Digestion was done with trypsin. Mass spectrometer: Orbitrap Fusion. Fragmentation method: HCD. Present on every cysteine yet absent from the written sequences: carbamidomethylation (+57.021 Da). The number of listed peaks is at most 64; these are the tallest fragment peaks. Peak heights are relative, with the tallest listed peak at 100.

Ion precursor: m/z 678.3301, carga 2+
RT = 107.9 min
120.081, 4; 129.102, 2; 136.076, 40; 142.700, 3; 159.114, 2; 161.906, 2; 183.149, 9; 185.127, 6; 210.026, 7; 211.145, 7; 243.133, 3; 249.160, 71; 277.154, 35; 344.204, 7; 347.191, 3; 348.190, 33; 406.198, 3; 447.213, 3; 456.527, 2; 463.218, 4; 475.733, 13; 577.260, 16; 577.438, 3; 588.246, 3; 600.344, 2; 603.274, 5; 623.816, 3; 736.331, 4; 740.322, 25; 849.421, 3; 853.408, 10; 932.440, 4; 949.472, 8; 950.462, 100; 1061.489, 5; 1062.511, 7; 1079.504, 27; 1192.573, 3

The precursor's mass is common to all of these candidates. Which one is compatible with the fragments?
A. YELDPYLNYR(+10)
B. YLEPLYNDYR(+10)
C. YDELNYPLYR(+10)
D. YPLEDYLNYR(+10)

YLEPLYNDYR(+10) (B).

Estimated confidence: 0.99
Ions assigned:
185.127  y1
348.190  y2
463.218  y3
577.260  y4
740.322  y5
853.408  y6
950.462  y7
475.733  y7(2+)
1079.504  y8
277.154  b2
406.198  b3
1061.489  y8-H2O
249.160  a2
183.149  PL-CO internal
211.145  PL internal
243.133  LE internal
603.274  PLYND internal
136.076  imm Y